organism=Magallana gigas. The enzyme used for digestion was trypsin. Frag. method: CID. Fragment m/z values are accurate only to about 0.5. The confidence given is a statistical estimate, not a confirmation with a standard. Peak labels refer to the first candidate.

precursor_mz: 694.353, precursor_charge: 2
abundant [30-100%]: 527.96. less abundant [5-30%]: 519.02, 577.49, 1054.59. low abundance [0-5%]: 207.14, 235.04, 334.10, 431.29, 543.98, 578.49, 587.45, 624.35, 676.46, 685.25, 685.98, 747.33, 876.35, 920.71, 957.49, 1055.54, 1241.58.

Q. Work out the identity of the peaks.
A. y9 1054.59, y9++ 527.96, y10++ +V 577.49, b2 +SF 235.04, b11 1241.58, y9-H2O++ 519.02, b6-NH3 624.35, a2 207.14, parent-H2O++ 685.25, y9 iso1 1055.54

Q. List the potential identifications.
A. SFVPPLSNDFHK, 0.99

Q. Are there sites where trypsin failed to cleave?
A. None.

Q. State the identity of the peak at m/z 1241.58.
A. m/z 1241.58 is assigned as b11, that is, the first 11 residues (SFVPPLSNDFH), charge 1+.

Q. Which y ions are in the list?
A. y9 and y10.

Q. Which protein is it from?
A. ATP-dependent (S)-NAD(P)H-hydrate dehydratase (A0A8W8LG65), residues 45 to 56.